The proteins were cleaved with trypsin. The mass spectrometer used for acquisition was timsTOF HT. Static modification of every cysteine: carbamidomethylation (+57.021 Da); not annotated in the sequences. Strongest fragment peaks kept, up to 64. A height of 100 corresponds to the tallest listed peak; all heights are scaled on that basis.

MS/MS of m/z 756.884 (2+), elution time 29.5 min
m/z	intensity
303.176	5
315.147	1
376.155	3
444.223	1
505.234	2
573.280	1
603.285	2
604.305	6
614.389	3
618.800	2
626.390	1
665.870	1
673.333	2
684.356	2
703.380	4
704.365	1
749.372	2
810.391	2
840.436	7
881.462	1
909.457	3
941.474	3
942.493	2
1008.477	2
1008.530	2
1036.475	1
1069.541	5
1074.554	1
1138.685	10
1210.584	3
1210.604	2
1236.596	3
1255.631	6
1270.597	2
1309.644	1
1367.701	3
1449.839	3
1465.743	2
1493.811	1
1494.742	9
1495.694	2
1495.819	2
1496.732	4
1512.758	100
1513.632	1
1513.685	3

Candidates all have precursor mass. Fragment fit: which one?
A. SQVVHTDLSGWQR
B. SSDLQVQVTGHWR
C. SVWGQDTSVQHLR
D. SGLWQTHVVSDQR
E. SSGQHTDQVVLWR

The answer is D. How many b and y ions does each candidate match? 2 for A, 0 for B, 0 for C, 14 for D and 0 for E.

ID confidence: 99%
Peaks accounted for: {"303.176": "y2", "444.223": "b4", "505.234": "y4", "604.305": "y5", "673.333": "b6", "703.380": "y6", "704.365": "y12-H2O++", "810.391": "b7", "840.436": "y7", "881.462": "a8", "909.457": "b8", "941.474": "y8", "1008.530": "b9", "1069.541": "y9", "1210.584": "b11", "1255.631": "y10", "1512.758": "precursor"}